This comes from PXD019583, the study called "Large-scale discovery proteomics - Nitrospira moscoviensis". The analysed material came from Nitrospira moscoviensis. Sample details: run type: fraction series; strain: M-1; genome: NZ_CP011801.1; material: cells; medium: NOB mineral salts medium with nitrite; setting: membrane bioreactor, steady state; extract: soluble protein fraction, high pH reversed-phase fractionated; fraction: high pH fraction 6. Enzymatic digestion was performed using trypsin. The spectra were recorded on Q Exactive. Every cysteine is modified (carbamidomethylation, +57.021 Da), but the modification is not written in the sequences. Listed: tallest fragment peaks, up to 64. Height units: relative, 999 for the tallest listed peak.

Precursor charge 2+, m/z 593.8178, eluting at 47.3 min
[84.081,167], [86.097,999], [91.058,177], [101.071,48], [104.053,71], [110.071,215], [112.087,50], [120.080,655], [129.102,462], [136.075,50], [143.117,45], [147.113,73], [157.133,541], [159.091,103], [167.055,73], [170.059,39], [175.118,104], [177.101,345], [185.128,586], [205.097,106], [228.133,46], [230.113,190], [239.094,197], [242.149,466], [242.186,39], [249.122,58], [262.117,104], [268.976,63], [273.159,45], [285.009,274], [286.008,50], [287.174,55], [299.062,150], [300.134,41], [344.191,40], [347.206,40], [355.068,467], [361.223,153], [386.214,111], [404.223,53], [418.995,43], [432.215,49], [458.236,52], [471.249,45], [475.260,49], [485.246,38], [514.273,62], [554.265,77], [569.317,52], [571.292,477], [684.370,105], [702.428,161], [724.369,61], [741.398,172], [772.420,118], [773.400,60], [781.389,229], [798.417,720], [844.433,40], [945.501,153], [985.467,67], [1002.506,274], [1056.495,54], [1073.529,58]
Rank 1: LAGFGGLGQRPN - 0.99
Elemental formula: C52H83N17O15
Calculated mass: 1185.6255 Da
Share of listed intensity explained: 60%
Bond coverage: 9 of 11
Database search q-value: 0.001
Protein match: Uncharacterized protein (NITMOv2_1768, A0A0K2GB67)
Taxon: Nitrospira moscoviensis
Precursor neutral mass: 1185.621 Da
Peptide ends: one end was not made by the enzyme
Order not fixed by the main ion series: L1-A2, P11-N12
Identified fragments: imm. L/I 86.097 | imm. Q 101.071 | imm. R-NH3 112.087 | imm. F 120.080 | a2 157.133 | GF-CO internal 177.101 | b2 185.128 | GF internal 205.097 | GGL internal 228.133 | y2 230.113 | b3 242.149 | GFG internal 262.117 | y3 386.214 | b6-H2O 485.246 | y4 514.273 | y5-NH3 554.265 | y5 571.292 | y6 684.370 | y7-NH3 724.369 | y7 741.398 | y8-NH3 781.389 | y8 798.417 | y10 1002.506